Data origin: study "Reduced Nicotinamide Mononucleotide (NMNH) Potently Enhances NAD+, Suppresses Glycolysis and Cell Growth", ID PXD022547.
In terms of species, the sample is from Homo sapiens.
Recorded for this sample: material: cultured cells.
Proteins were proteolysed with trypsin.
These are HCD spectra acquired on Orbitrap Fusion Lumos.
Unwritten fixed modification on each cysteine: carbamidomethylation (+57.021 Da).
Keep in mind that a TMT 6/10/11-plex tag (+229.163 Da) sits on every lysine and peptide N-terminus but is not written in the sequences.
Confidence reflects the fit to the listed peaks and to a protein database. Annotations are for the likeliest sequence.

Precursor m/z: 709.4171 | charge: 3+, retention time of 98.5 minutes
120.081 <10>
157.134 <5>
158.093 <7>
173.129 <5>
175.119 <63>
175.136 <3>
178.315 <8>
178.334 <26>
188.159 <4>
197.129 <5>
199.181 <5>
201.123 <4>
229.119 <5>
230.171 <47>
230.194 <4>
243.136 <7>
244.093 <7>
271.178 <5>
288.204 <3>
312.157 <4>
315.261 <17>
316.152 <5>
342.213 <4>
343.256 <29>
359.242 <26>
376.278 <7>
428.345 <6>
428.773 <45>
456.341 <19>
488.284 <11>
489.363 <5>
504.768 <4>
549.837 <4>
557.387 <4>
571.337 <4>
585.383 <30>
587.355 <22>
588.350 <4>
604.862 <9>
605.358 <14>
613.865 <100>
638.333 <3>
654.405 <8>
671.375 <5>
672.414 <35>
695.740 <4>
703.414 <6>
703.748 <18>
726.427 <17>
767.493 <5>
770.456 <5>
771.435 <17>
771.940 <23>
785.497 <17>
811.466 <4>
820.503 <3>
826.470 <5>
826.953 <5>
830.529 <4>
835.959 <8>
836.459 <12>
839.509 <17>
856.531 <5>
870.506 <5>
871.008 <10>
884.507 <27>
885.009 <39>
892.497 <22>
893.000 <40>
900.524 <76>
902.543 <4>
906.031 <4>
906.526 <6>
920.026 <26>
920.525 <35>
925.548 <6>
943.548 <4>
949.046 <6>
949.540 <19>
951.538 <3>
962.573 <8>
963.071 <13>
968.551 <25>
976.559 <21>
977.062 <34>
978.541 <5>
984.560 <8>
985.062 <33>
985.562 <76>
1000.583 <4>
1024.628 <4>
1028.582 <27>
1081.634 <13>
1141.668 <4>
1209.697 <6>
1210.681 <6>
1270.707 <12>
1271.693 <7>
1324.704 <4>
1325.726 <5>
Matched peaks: 158.093: y1-NH3, 173.129: int. SL-CO, 175.119: y1, 201.123: int. SL, 229.119: int. LD, 230.171: cleaved tag, 243.136: int. LE, 244.093: int. DQ, 271.178: y2-NH3, 288.204: y2, 315.261: a1, 316.152: int. SLD, 342.213: y3-NH3, 343.256: b1, 359.242: y3, 428.345: a2, 428.773: y7++, 456.341: b2, 488.284: y4, 549.837: y9++, 557.387: a3, 585.383: b3, 587.355: y5, 604.862: y10-H2O++, 605.358: y10-NH3++, 613.865: y10++, 654.405: b4-H2O, 671.375: y11++, 672.414: b4, 703.414: parent-H2O+++, 703.748: parent-NH3+++, 726.427: y6-NH3, 767.493: b5-H2O, 770.456: b11++, 771.435: y13++, 771.940: y13++ isotope, 785.497: b5, 811.466: b12-NH3++, 826.953: y14-H2O++, 835.959: y14++, 836.459: y14++ isotope, 839.509: y7-NH3, 856.531: y7, 884.507: b13++, 885.009: b13++ isotope, 892.497: y15++, 893.000: y15++ isotope, 900.524: b6, 920.026: b14++, 920.525: b14++ isotope, 968.551: y8-NH3, 976.559: b15++, 977.062: b15++ isotope, 1000.583: a7, 1028.582: b7, 1081.634: y9-NH3, 1141.668: b8, 1209.697: y10-NH3, 1270.707: b9, 1324.704: y11-NH3
ID: LLESLDQLELRVEALR
Posterior probability: 99%
Mods: only the fixed ones | Formula: C91[13C]4H165N24[15N]O29 | Explained intensity: 76% | Cleavages seen: 14 of 15 | From protein: BAG family molecular chaperone regulator 2 (BAG2, O95816)